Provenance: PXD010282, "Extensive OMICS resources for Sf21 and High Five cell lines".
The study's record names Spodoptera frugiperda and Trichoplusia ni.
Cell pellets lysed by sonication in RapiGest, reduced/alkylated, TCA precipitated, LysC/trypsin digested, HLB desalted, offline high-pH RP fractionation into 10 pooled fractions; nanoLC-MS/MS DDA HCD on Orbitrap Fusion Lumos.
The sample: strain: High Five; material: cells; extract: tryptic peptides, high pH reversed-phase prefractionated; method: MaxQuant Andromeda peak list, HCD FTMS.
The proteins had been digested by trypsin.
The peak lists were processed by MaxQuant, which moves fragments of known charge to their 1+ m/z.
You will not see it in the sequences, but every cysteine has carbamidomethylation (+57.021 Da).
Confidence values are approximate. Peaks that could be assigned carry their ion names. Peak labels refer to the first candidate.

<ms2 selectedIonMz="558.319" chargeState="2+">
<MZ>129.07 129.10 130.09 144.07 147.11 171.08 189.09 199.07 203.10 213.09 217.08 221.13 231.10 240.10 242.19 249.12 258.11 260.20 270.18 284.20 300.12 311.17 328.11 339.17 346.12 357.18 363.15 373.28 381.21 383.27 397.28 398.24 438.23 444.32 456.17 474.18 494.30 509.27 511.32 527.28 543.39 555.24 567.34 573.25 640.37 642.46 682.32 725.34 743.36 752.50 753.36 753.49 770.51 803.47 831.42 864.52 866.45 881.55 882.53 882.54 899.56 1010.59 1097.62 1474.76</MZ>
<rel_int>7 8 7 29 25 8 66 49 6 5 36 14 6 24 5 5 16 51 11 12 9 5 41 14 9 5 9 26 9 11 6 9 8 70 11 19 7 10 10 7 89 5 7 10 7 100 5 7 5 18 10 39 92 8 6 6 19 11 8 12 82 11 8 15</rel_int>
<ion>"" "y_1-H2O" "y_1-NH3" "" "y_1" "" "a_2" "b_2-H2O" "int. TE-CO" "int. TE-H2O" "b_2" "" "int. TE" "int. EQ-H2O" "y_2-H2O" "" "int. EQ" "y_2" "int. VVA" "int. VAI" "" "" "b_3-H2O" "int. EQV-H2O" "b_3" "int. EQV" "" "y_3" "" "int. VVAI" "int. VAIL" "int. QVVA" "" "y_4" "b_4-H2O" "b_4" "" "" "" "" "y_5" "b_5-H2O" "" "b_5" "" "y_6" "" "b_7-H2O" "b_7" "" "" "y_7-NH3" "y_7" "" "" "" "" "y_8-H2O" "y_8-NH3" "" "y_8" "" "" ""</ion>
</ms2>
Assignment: DTEQVVAILK
Confidence: firm, 99%
Modifications: none
Elemental formula: C49H86N12O17
Calculated mass: 1114.6234 Da
Matched intensity: 79%
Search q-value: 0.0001
Measured neutral mass: 1114.623 Da
Stretches of unproven order: D1-T2